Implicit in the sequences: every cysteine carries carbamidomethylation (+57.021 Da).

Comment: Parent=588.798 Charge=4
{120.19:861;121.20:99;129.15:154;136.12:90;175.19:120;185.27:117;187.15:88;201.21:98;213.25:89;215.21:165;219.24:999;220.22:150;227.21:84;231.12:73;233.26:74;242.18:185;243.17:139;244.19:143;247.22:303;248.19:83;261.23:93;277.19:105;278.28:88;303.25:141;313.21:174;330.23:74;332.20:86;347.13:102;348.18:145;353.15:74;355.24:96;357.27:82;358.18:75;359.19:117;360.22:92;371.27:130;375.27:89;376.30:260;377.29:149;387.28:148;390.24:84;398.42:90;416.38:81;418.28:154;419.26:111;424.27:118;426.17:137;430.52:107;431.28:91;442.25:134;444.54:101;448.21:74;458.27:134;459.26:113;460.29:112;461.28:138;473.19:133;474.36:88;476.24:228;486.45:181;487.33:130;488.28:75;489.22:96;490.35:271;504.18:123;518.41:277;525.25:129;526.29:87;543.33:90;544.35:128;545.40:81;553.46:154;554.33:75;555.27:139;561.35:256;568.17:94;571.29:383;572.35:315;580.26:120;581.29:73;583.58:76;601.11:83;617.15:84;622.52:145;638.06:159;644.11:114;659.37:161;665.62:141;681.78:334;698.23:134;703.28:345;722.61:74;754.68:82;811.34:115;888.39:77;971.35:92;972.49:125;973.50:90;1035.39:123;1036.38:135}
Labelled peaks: 120.19 [F immonium] | 175.19 [y1] | 219.24 [a2] | 247.22 [b2] | 303.25 [y3] | 332.20 [a3] | 418.28 [y4] | 489.22 [b4] | 553.46 [b9^2] | 555.27 [y5] | 703.28 [b18^3] | 754.68 [y13^2] | 888.39 [y8] | 1035.39 [y9]
Sequence: FVLEDKLIM[Oxidation]LVFDAM[Oxidation]HDGAR - 99%
PTMs: oxidation on M9 and oxidation on M15; Monoisotopic mass: 2351.1654 Da; Intensity explained: 25%; Bond coverage: 11 of 19; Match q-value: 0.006; Precursor neutral mass: 2351.163 Da

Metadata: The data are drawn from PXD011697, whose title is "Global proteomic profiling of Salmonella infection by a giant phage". The protein sample was treated with trypsin for digestion. For these measurements the instrument was Orbitrap Fusion Lumos. Low-resolution MS/MS; allow 0.5 m/z on fragment masses.